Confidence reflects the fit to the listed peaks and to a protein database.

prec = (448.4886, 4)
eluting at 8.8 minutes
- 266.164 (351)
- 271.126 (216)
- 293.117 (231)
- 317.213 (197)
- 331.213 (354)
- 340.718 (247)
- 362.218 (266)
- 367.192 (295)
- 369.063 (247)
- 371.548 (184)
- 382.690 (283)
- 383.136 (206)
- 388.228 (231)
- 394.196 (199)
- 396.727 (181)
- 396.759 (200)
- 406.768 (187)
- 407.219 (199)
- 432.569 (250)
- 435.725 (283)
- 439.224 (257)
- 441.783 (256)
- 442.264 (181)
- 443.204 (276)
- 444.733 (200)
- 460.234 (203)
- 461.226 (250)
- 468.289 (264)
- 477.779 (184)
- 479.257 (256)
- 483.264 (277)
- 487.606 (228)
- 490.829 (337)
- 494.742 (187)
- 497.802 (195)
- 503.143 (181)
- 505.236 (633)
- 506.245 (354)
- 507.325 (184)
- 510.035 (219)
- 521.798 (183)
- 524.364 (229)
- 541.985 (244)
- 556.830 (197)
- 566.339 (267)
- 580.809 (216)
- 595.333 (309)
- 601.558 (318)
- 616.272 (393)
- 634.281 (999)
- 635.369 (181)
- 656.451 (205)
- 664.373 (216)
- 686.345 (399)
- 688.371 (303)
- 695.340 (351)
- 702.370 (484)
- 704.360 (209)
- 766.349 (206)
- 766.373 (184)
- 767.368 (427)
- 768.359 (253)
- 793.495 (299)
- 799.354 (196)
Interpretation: AMHKATKLLYESRDQ
Confidence: tentative
Interpreted peaks: 634.281: y5 | 505.236: y4 | 616.272: y5-H2O | 497.802: b9²⁺

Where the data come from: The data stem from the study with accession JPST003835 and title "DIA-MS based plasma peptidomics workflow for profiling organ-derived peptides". Sample source (organism): Mus musculus. Experimental condition: material: liver; extract: endogenous peptide extract. The peptides were measured without protease digestion. Run on timsTOF HT.